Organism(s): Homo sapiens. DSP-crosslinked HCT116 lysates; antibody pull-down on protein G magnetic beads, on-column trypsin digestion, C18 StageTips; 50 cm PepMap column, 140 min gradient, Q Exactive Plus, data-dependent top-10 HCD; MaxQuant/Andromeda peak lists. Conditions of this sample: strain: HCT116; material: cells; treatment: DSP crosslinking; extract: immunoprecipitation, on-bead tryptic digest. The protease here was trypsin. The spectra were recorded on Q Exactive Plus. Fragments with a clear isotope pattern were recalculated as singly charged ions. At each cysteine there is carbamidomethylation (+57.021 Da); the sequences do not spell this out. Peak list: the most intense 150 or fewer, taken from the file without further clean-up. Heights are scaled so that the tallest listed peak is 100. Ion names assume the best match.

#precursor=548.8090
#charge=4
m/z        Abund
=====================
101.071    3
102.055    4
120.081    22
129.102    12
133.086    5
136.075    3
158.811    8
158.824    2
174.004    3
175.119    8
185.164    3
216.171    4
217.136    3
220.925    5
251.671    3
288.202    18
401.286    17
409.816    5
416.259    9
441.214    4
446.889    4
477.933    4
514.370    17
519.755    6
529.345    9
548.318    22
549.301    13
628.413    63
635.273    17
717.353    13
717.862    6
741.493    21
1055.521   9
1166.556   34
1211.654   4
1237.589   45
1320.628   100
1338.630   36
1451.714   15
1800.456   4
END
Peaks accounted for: 101.071 -> Q immonium, 175.119 -> y1, 288.202 -> y2, 401.286 -> y3, 446.889 -> b13 3+, 514.370 -> y4, 519.755 -> b10 2+, 628.413 -> y5, 717.353 -> b14-H2O 2+, 741.493 -> y6, 1166.556 -> b11, 1237.589 -> b12, 1320.628 -> b13-H2O, 1338.630 -> b13, 1451.714 -> b14
Peptide: TATLRHDADGQATLLNLLLR, probability 0.99
Modified residues: none | Elemental formula: C94H162N30O30 | Cleavages seen: 10 of 19 | Source protein: 26S proteasome non-ATPase regulatory subunit 3 (PSMD3, O43242) | Position in protein: 237-256